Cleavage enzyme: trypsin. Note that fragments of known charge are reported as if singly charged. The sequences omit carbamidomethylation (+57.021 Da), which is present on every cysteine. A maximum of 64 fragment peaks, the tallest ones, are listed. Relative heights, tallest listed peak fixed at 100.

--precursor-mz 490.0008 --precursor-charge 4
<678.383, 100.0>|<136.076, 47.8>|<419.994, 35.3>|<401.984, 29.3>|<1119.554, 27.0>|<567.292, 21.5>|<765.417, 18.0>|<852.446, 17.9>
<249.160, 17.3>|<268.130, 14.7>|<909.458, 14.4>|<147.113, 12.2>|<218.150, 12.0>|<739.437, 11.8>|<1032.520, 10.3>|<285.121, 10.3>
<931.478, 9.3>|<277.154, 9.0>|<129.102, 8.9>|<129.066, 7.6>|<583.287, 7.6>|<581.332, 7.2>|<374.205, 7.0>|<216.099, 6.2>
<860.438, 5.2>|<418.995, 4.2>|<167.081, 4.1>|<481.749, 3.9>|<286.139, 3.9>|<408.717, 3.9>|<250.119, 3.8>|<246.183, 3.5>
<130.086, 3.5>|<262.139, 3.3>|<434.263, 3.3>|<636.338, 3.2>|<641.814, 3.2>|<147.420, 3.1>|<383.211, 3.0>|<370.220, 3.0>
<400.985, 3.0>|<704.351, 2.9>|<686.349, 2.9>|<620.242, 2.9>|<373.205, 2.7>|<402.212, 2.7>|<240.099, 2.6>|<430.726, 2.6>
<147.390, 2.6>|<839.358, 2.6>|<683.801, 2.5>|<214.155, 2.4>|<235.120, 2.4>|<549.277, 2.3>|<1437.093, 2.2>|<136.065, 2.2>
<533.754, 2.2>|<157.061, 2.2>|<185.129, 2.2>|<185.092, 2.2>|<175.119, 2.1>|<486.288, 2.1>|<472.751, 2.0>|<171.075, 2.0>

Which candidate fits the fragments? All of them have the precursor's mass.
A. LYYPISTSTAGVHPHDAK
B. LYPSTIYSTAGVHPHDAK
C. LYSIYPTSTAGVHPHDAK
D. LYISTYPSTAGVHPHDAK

Pick B, LYPSTIYSTAGVHPHDAK.

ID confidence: secure, 99%
Peaks accounted for: 136.076 (immonium Y); 1119.554 (y11); 567.292 (y5); 249.160 (a2); 268.130 (internal-PST-H2O); 147.113 (y1); 218.150 (y2); 1032.520 (y10); 931.478 (y9); 277.154 (b2); 129.102 (y1-H2O); 374.205 (b3); 860.438 (y8); 286.139 (internal-PST); 130.086 (y1-NH3); 641.814 (y12^2); 704.351 (y6); 686.349 (y6-H2O); 402.212 (y7^2); 430.726 (y8^2); 549.277 (y5-H2O)